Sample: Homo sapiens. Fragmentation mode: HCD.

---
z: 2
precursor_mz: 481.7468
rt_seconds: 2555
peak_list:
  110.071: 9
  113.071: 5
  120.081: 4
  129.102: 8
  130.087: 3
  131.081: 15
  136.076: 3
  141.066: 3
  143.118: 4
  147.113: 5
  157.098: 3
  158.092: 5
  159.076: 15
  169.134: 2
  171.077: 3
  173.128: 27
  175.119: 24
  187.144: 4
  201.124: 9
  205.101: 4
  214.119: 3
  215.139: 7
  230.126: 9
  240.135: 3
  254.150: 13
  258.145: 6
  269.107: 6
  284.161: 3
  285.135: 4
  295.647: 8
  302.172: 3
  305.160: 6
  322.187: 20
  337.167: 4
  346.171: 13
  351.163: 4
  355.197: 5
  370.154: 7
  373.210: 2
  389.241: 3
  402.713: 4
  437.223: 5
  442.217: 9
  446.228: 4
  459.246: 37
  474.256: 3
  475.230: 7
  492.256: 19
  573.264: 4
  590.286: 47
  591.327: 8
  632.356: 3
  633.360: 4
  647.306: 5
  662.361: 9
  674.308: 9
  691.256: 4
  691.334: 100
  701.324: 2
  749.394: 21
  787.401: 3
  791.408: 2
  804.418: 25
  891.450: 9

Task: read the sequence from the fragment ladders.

The precursor ion at m/z 481.7468 carries charge 2+, so its neutral mass is 961.479 Da.

Start at 19.018 (water plus a proton) and follow the y series from the C-terminus:
y1 175.119: +156.101 = R
y2 322.187: +147.068 = F
y3 459.246: +137.059 = H
y4 590.286: +131.040 = M
y5 691.334: +101.048 = T
y6 804.418: +113.084 = L/I
y7 891.450: +87.032 = S
Subtracting the last y ion from MH+: 71.04 = A

Here is the b series, read from the N-terminus and starting from a proton (1.007):
b2 159.076: +158.069 = tentatively A + S, or G + T, order unknown
b4 373.210: +214.134 = tentatively L/I + T, order unknown

The matching peptide is ASLTMHFR; 961.480 Da is its calculated mass. Note that the steps do not separate L from I.

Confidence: very high
Annotation:
* 691.334 = y(5)+
* 590.286 = y(4)+
* 459.246 = y(3)+
* 173.128 = internal SL-CO
* 804.418 = y(6)+
* 175.119 = y(1)+
* 322.187 = y(2)+
* 131.081 = a(2)+
* 159.076 = b(2)+
* 346.171 = y(5)++
* 254.150 = b(3)-H2O+
* 891.450 = y(7)+
* 442.217 = y(3)-NH3+
* 201.124 = internal SL
* 110.071 = H immonium
* 674.308 = y(5)-NH3+
* 295.647 = y(4)++
* 215.139 = internal LT
* 370.154 = internal TMH
* 269.107 = internal MH
* 305.160 = y(2)-NH3+
* 355.197 = b(4)-H2O+
* 437.223 = y(7)-H2O++
* 158.092 = y(1)-NH3+
* 187.144 = internal LT-CO
* 402.713 = y(6)++
* 285.135 = internal HF
* 446.228 = y(7)++
* 120.081 = F immonium
* 337.167 = y(5)-H2O++
* 573.264 = y(4)-NH3+
* 284.161 = internal SLT-H2O
* 302.172 = internal SLT
* 141.066 = b(2)-H2O+
* 373.210 = b(4)+